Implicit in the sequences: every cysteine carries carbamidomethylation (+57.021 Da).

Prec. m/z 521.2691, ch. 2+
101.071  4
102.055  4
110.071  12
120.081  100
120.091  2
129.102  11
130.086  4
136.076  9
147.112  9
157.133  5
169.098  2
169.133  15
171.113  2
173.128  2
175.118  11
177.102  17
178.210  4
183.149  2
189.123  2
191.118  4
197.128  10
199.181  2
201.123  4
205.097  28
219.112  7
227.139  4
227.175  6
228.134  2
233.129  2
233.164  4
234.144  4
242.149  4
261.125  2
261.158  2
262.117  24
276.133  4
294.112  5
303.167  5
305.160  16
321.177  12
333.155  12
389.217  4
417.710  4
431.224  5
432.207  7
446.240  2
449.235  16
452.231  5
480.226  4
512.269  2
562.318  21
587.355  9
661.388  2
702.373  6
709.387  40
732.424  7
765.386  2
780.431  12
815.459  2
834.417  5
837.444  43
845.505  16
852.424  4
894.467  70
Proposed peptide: FGGAFIQSSK (0.90)
Modifications: none
Precursor mass error: -5.2 ppm
Share of listed intensity explained: 75%
Backbone bonds with an ion: 9 of 9
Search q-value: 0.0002
Neutral mass: 1040.524 Da
Peptide ends: one end was not made by the enzyme
Stretches of unproven order: none
Identified fragments:
immonium Q	101.071
immonium F	120.081
y1-H2O+	129.102
y1-NH3+	130.086
y1+	147.112
a2+	177.102
internal-AF-CO	191.118
b2+	205.097
internal-AF	219.112
internal-FI-CO	233.164
y2+	234.144
internal-IQ	242.149
internal-FI	261.158
b3+	262.117
internal-GAF	276.133
y3-H2O+	303.167
a4+	305.160
y3+	321.177
b4+	333.155
internal-FIQ	389.217
y4-H2O+	431.224
y4-NH3+	432.207
y4+	449.235
a5+	452.231
b5+	480.226
p-H2O++	512.269
y5+	562.318
y6+	709.387
y7+	780.431
y8+	837.444
y9+	894.467

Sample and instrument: Recorded for this sample: run type: standard; material: synthetic tryptic peptide pool. Tandem mass spectra were obtained on Orbitrap Fusion ETD by means of HCD fragmentation. Origin: chemical peptide synthesis.